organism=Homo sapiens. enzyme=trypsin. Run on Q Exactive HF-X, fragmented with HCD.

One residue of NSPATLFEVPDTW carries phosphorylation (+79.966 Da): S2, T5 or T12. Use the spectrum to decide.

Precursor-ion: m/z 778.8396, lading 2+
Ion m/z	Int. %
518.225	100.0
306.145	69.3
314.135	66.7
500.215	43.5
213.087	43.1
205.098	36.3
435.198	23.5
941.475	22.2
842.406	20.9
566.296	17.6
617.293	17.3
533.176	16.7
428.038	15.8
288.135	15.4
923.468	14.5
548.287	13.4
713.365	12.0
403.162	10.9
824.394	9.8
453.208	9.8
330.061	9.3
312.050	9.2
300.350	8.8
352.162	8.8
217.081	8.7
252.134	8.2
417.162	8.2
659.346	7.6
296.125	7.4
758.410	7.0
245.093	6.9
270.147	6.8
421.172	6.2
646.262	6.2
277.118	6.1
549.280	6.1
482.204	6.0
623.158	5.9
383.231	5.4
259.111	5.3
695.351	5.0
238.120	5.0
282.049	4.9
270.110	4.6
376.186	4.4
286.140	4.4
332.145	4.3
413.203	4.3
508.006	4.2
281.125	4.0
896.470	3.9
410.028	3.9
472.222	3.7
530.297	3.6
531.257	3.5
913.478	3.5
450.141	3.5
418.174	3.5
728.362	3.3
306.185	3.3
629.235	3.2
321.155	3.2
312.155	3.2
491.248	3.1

NS(ph)PATLFEVPDTW, modified at S2. S2 fits b2 at 282.049 and b4 at 450.141; the alternative, T5, fails to. The observation of y2 at 306.145, y4 at 518.225 and y5 at 617.293 is consistent with S2 and inconsistent with T12.

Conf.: 0.99
Annotated peaks: y1 at 205.098, int PD at 213.087, int DT at 217.081, int PAT-H2O at 252.134, int PAT at 270.147, int FE at 277.118, b3-H3PO4 at 281.125, b2 at 282.049, y2-H2O at 288.135, int PDT-H2O at 296.125, y2 at 306.145, int VPD at 312.155, int PDT at 314.135, b4-H3PO4 at 352.162, int FEV at 376.186, int PATL at 383.231, y3-H2O at 403.162, int VPDT at 413.203, y3 at 421.172, b4 at 450.141, b5-H3PO4 at 453.208, int TLFE at 491.248, y4-H2O at 500.215, y4 at 518.225, int PATLF at 530.297, b5-H2O at 533.176, b6-H3PO4 at 566.296, y5 at 617.293, b6-H2O at 646.262, b7-H3PO4 at 713.365, b8-H3PO4 at 842.406, b9-H3PO4 at 941.475